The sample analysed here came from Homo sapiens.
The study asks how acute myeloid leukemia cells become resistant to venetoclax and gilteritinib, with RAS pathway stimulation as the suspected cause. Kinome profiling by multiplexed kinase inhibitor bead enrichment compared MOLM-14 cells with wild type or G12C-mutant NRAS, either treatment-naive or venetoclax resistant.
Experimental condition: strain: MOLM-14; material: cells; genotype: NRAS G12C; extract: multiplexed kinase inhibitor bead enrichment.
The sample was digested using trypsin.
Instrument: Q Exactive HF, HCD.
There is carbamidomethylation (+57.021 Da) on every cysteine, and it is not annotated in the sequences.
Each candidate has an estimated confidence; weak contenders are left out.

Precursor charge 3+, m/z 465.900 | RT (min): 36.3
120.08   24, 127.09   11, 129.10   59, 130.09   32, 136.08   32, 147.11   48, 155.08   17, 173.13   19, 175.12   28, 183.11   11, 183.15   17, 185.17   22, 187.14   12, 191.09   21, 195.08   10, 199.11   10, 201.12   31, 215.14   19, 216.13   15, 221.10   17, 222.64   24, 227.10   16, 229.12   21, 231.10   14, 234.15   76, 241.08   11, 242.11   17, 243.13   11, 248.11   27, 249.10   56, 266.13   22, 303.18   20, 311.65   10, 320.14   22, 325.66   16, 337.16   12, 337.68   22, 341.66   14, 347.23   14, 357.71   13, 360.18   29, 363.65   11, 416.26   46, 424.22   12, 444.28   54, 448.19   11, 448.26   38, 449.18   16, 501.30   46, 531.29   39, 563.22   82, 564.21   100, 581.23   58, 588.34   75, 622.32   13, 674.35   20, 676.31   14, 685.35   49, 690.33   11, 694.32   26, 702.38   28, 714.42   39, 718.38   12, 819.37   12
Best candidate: QHAEDLNSGPLSK, 0.99
PTMs: none
Elemental formula: C58H94N18O22
Bond coverage: 10 of 12
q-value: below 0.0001
Protein match: Tyrosine-protein kinase Fes/Fps (FES, P07332)
Protein's organism: Homo sapiens
Residues the ladder does not order: Q1-H2, E4-D5
Marked peaks: 127.09 = internal-GP-CO | 129.10 = y1-H2O | 130.09 = y1-NH3 | 147.11 = y1 | 155.08 = internal-GP | 173.13 = internal-LS-CO | 183.11 = internal-LS-H2O | 201.12 = internal-LS | 216.13 = y2-H2O | 222.64 = y4++ | 229.12 = internal-DL | 234.15 = y2 | 242.11 = internal-SGP | 248.11 = b2-H2O | 249.10 = b2-NH3 | 266.13 = b2 | 320.14 = b3-NH3 | 337.16 = b3 | 347.23 = y3 | 444.28 = y4 | 449.18 = b4-NH3 | 501.30 = y5 | 563.22 = b5-H2O | 564.21 = b5-NH3 | 581.23 = b5 | 588.34 = y6 | 676.31 = b6-H2O | 685.35 = y7-NH3 | 694.32 = b6 | 702.38 = y7